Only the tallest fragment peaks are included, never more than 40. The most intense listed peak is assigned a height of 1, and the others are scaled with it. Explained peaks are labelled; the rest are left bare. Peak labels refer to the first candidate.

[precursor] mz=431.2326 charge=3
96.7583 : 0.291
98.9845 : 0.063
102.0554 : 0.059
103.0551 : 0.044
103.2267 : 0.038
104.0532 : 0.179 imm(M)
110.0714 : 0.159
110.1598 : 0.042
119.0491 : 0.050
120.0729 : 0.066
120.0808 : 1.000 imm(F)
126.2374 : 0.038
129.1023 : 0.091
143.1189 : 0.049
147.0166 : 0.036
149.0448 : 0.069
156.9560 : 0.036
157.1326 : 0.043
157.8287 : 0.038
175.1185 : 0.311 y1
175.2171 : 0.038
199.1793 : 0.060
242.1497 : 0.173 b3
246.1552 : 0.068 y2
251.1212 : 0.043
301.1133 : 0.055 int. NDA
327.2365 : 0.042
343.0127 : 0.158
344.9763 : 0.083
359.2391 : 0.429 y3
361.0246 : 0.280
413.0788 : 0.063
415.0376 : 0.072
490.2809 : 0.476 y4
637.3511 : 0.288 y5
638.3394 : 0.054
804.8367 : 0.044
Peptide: AGLINDAFMLAR
Reliability: almost certain
Also possible: -
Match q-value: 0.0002
Order not fixed by the main ion series: A1-L3, I4-A7

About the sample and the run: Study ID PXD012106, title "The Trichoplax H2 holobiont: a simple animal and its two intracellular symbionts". Sample from Trichoplax sp. H2. Conditions of this sample: material: whole animals. The peptides result from digestion with trypsin. Instrument and fragmentation method: Q Exactive, HCD.